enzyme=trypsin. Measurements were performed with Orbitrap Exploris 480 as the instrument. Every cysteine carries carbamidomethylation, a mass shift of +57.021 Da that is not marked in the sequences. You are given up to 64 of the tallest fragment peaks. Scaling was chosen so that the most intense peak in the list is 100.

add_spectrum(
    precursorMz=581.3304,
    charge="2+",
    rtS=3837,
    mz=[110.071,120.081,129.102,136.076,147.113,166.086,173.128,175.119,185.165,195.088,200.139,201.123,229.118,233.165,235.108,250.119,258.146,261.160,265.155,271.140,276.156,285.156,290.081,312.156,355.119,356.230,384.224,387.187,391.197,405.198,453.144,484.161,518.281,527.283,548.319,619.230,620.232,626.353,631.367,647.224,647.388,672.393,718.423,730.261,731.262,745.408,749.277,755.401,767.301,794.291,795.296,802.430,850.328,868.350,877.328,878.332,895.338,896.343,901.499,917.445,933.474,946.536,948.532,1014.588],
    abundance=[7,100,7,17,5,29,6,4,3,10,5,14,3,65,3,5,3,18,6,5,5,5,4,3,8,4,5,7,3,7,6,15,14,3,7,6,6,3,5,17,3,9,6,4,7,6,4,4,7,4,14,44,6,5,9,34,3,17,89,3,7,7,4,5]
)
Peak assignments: 147.11 y1, 276.16 y2, 405.20 y3, 518.28 y4, 631.37 y5, 745.41 y6, 802.43 y7, 901.50 y8, 1014.59 y9, 261.16 b2, 129.10 y1-H2O, 258.15 y2-H2O, 387.19 y3-H2O, 233.17 a2, 271.14 VGN internal, 285.16 GNI internal, 384.22 IVGN internal, 120.08 immonium F
Possible sequences:
* FIVGNILEEK 99%
Calculated monoisotopic mass: 1160.6441 Da
Error: +1.8 ppm
Share of listed intensity explained: 53%
Bonds covered: 9 of 9
Neutral mass: 1160.646 Da
Order not shown by the fragments: none
Apparently also in the isolation window: LTDLAVPYLR/2 at m/z 580.84, with 175.12 y1, 548.32 y4, 647.39 y5, 718.42 y6, 946.54 y8